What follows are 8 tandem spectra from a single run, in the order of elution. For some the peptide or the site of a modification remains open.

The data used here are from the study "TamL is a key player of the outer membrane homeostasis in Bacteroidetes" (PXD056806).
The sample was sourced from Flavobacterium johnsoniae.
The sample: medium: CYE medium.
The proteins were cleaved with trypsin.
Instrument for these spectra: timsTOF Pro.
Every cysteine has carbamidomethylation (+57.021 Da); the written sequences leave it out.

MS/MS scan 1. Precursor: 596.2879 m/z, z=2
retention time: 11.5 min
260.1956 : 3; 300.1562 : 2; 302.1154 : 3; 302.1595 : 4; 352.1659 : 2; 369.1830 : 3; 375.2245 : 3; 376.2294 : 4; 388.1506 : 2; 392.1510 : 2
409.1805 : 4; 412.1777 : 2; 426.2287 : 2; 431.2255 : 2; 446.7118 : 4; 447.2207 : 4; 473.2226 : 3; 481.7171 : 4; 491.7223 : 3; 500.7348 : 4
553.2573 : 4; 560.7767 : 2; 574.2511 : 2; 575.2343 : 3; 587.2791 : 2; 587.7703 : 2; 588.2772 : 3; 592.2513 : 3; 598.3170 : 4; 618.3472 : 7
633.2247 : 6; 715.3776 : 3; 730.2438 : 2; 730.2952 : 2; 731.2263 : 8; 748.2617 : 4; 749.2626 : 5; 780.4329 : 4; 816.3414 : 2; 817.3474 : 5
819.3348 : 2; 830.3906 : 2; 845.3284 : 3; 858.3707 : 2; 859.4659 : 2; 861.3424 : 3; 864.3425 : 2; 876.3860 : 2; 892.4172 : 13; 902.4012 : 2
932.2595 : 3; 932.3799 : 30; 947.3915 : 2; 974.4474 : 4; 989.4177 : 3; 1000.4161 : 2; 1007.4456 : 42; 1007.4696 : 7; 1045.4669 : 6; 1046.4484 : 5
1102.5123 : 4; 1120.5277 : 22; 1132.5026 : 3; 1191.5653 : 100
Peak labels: {"260.1956": "y2 +LK", "375.2245": "y3 +D", "618.3472": "y5 +KD", "892.4172": "y7 +NC", "446.7118": "y7(2+)", "1007.4456": "y8 +D", "1120.5277": "y9 +L", "560.7767": "y9(2+)", "300.1562": "b3 +ALD", "817.3474": "b7", "409.1805": "b7(2+)", "932.3799": "b8 +D", "1045.4669": "b9 +L", "473.2226": "y4-17", "989.4177": "y8-18", "1102.5123": "y9-18", "587.2791": "precursor-18(2+)", "587.7703": "precursor-17(2+)", "1191.5653": "precursor", "588.2772": "precursor-17(2+)+i"}
Match: ALDNCKDDLK
Confidence in the match: 0.99
Error: +0.9 ppm
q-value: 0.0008
Source protein: Asparagine--tRNA ligase (asnC, A5FME6)
Location: 270-279
Species: Flavobacterium johnsoniae
Termini: one end was not made by the enzyme

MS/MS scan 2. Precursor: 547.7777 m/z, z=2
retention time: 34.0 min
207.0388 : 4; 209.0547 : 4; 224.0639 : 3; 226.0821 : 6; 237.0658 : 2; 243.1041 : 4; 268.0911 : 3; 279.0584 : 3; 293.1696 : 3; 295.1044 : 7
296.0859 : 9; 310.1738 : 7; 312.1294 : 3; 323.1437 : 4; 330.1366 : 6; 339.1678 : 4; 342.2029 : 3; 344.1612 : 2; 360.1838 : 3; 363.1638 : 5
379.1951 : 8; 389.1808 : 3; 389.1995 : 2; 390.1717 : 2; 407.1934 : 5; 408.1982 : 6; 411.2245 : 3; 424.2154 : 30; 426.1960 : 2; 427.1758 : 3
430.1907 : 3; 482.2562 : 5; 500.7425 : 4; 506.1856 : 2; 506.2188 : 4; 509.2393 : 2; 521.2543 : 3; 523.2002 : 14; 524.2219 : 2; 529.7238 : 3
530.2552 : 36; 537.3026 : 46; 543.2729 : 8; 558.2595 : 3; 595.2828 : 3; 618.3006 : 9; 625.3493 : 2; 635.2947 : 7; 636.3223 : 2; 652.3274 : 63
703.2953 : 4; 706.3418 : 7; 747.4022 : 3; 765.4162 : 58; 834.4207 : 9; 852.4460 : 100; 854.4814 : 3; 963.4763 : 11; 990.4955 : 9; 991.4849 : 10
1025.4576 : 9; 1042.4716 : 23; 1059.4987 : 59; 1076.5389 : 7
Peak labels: {"310.1738": "y2 +YK", "424.2154": "y3 +N", "537.3026": "y4 +L", "652.3274": "y5 +D", "765.4162": "y6 +L", "852.4460": "y7 +S", "243.1041": "b2 +NQ", "330.1366": "b3 +S", "558.2595": "b5 +LD", "407.1934": "y3-17", "635.2947": "y5-17", "747.4022": "y6-18", "834.4207": "y7-18", "963.4763": "y8-17", "226.0821": "b2-17", "312.1294": "b3-18", "426.1960": "b4-17", "530.2552": "a5", "342.2029": "internal-LDL", "506.2188": "internal-DLNY"}
Match: NQSLDLNYK
Confidence in the match: 0.99
Error: +0.4 ppm
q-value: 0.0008
Termini: one end was not made by the enzyme

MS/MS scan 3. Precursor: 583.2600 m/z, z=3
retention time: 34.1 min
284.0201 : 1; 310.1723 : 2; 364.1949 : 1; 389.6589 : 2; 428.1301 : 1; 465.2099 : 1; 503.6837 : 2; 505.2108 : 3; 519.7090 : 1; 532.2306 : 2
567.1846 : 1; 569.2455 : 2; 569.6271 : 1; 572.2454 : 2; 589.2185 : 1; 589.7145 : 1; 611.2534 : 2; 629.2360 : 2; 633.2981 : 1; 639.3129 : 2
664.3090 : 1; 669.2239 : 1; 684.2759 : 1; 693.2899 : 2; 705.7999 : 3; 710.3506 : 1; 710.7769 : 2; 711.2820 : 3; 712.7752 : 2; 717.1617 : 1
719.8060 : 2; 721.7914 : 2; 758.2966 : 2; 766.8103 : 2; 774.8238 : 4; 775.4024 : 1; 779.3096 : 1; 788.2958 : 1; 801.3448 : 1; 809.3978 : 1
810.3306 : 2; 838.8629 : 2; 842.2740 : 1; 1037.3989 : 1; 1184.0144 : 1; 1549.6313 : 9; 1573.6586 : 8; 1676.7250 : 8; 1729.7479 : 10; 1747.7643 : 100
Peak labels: {"310.1723": "y2 +YK", "639.3129": "y6", "710.3506": "y7 +A", "693.2899": "y12(2+)", "774.8238": "y13(2+) +Y", "1676.7250": "y14 +K", "838.8629": "y14(2+)", "389.6589": "b6(2+)", "519.7090": "b8(2+) +YP", "719.8060": "b13(2+)", "801.3448": "b14(2+) +Y", "684.2759": "y12-18(2+)", "711.2820": "b13-17(2+)", "1747.7643": "precursor"}
Match: AKYFTEYPAGSGQYK with a calcium ion in place of two protons (+37.947 Da); the site is not settled
Confidence in the match: 0.90
Source protein: RagB/SusD domain protein (Fjoh_0404, A5FMX2)
Location: 298-312
Species: Flavobacterium johnsoniae

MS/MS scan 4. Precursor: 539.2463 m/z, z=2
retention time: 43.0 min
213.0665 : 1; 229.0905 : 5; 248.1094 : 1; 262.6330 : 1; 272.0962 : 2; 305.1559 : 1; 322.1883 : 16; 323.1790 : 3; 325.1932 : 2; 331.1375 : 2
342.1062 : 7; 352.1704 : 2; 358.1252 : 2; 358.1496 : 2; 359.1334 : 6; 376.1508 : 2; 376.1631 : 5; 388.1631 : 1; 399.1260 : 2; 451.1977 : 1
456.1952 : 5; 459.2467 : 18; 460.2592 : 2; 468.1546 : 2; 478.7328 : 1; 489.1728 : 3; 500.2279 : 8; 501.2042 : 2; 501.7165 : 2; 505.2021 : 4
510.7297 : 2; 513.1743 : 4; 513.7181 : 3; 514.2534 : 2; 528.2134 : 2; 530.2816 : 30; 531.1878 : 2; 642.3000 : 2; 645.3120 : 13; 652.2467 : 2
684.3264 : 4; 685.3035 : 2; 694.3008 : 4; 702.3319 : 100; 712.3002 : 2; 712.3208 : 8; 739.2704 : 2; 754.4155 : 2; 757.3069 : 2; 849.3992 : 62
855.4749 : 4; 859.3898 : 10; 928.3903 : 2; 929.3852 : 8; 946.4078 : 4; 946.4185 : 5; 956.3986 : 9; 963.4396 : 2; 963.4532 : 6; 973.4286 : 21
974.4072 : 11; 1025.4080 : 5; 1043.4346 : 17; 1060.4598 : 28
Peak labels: {"322.1883": "y2 +FR", "459.2467": "y3 +H", "530.2816": "y4 +A", "645.3120": "y5 +D", "702.3319": "y6 +G", "849.3992": "y7 +F", "963.4396": "y8 +N", "229.0905": "b2 +NN", "376.1631": "b3 +F", "305.1559": "y2-17", "684.3264": "y6-18", "685.3035": "y6-17", "946.4185": "y8-17", "358.1496": "b3-18", "359.1334": "b3-17", "531.1878": "b5-17", "739.2704": "b7-17"}
Match: NNFGDAHFR
Confidence in the match: 0.99
Error: -0.7 ppm
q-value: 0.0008
Source protein: Porin (SAMN05444388_101124, A0A1M5FVJ1)
Location: 173-181
Species: Flavobacterium johnsoniae
Termini: one end was not made by the enzyme

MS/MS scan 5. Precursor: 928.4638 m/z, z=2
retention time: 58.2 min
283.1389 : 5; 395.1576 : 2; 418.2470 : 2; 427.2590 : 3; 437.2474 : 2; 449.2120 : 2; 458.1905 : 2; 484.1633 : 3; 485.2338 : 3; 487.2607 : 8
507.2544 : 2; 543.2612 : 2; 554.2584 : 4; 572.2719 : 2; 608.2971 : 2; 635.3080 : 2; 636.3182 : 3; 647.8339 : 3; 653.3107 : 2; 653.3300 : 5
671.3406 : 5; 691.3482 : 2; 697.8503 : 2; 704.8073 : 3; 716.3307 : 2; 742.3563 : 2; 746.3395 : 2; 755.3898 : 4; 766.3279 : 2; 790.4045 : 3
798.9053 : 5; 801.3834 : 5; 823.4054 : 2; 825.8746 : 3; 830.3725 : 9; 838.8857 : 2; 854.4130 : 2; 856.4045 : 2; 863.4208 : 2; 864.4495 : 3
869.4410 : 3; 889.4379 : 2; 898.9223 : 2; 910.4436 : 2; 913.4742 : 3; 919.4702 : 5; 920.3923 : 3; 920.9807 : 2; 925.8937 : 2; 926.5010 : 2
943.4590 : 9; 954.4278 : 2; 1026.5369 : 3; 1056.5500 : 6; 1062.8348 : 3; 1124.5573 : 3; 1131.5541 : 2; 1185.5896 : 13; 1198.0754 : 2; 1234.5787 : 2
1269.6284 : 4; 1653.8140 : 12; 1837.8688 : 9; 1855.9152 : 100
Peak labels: {"487.2607": "y4", "716.3307": "y6 +ND", "830.3725": "y7 +N", "943.4590": "y8 +I", "1056.5500": "y9 +L", "1185.5896": "y10 +E", "798.9053": "y14(2+)", "1653.8140": "y15 +G", "485.2338": "b5", "572.2719": "b6 +S", "671.3406": "b7 +V", "913.4742": "b9 +EL", "1026.5369": "b10 +I", "790.4045": "y14-17(2+)", "869.4410": "y16-17(2+)", "554.2584": "b6-18", "653.3300": "b7-18", "919.4702": "precursor-18(2+)", "1855.9152": "precursor", "283.1389": "internal-GPQ"}
Match: TTGPQSVELINNDPNTR
Confidence in the match: 0.99
Error: +3.2 ppm
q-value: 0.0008
Source protein: Hypothetical lipoprotein (Fjoh_1435, A5FK08)
Location: 186-202
Species: Flavobacterium johnsoniae
Termini: one end was not made by the enzyme

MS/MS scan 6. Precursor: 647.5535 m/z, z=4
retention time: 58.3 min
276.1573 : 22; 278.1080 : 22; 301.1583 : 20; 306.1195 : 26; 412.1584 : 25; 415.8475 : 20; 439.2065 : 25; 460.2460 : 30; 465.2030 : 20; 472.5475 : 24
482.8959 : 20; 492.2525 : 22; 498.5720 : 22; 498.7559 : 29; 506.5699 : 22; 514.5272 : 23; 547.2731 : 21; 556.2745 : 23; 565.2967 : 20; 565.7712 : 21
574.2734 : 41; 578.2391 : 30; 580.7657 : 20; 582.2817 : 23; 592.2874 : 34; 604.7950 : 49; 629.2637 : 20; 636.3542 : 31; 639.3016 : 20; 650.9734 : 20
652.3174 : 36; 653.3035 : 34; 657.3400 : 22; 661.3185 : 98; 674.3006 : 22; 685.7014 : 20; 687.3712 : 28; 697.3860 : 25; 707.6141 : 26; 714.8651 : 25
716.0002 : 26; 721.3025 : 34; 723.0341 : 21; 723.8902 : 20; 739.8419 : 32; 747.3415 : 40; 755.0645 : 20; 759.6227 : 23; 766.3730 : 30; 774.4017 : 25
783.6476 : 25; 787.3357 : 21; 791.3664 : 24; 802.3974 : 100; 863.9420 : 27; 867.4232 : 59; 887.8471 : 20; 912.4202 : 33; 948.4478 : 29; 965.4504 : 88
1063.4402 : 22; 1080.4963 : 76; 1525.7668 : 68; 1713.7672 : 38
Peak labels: {"592.2874": "y5", "802.3974": "y7 +N(-17.03)I", "965.4504": "y8 +Y", "1080.4963": "y9 +D", "278.1080": "b2 +NY", "578.2391": "b4 +YH", "661.3185": "b11(2+)", "460.2460": "y4-18", "574.2734": "y5-18", "687.3712": "y6-18", "948.4478": "y8-17", "1063.4402": "y9-17", "652.3174": "b11-18(2+)"}
Match: NYYHKPVASFNWDYN(-17.03)INETTK
Confidence in the match: 0.35

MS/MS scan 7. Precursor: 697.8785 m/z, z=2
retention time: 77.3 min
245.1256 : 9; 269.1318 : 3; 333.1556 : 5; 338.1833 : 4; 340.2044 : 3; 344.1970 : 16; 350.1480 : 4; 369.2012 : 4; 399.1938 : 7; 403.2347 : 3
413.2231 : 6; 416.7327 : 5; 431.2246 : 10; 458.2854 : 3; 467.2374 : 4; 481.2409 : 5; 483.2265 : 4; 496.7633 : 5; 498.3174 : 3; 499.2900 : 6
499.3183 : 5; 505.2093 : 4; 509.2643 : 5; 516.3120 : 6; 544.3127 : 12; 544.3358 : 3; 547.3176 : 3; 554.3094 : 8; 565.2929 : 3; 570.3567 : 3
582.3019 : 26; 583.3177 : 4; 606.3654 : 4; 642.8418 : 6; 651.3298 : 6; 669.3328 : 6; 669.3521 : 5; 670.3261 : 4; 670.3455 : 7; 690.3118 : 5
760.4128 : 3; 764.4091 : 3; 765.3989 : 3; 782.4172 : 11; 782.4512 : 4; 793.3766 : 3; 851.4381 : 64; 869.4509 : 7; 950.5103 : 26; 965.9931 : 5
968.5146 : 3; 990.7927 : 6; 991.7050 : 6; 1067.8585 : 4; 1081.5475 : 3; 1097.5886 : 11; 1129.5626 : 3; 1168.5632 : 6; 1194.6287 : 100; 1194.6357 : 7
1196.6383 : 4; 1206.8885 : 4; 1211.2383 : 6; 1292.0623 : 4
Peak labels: {"338.1833": "y2 +YR", "582.3019": "y4 +PF", "669.3328": "y5 +S", "782.4172": "y6 +L", "851.4381": "y7 +S(-18.01)", "950.5103": "y8 +V", "1097.5886": "y9 +F", "1194.6287": "y10 +P", "544.3127": "b5", "467.2374": "y3-18", "651.3298": "y5-18", "764.4091": "y6-18", "765.3989": "y6-17", "245.1256": "internal-PF", "344.1970": "internal-PFV", "431.2246": "internal-SPFV"}
Match: LSPFVS(-18.01)LSPFYR
Confidence in the match: 0.90
Error: +2.2 ppm
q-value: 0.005
Source protein: DUF3570 domain-containing protein (SAMN05444388_12510, A0A1M5W928)
Location: 298-309
Species: Flavobacterium johnsoniae

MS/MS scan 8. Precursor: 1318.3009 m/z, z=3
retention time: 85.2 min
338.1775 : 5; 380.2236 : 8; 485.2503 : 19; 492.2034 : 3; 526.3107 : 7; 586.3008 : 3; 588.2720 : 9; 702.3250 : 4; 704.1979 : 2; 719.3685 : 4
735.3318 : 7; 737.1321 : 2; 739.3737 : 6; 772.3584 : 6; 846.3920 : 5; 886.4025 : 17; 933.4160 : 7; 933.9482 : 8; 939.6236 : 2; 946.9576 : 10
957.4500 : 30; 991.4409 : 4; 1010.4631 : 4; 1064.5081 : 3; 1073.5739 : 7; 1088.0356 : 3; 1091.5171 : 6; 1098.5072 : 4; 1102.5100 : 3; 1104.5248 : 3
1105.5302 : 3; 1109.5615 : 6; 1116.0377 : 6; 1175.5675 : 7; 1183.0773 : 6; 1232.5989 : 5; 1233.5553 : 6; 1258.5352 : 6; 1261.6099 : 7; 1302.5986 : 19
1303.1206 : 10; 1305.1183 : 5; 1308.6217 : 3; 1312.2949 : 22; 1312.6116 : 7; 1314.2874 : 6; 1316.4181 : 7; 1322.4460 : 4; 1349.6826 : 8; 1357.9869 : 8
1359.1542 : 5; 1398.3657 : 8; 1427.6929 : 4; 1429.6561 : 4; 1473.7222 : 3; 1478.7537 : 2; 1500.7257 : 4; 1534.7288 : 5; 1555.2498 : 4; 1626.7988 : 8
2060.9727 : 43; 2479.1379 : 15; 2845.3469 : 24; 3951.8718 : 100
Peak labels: {"338.1775": "y2 +YR", "485.2503": "y3 +F", "586.3008": "y4 +T", "772.3584": "y6 +AD", "886.4025": "y7 +N", "957.4500": "y8 +A", "1104.5248": "y9 +F", "1473.7222": "y13", "2060.9727": "y18", "1116.0377": "y20(2+) +GL", "846.3920": "b9", "1349.6826": "b13", "2479.1379": "b23", "991.4409": "b10-18", "1312.2949": "precursor-17(3+)", "3951.8718": "precursor", "1105.5302": "y9+i"}
Match: GIPSAGAYEYVQIQEDGLPVFEDGALQFANADTFYR picked at isotope +1
Confidence in the match: 0.55
Other possibilities: GIPSAGAYEYVQIQ(+0.98)EDGLPVFEDGALQFANADTFYR, probability 0.15; GIPSAGAYEYVQIQEDGLPVFEDGALQ(+0.98)FANADTFYR, probability 0.05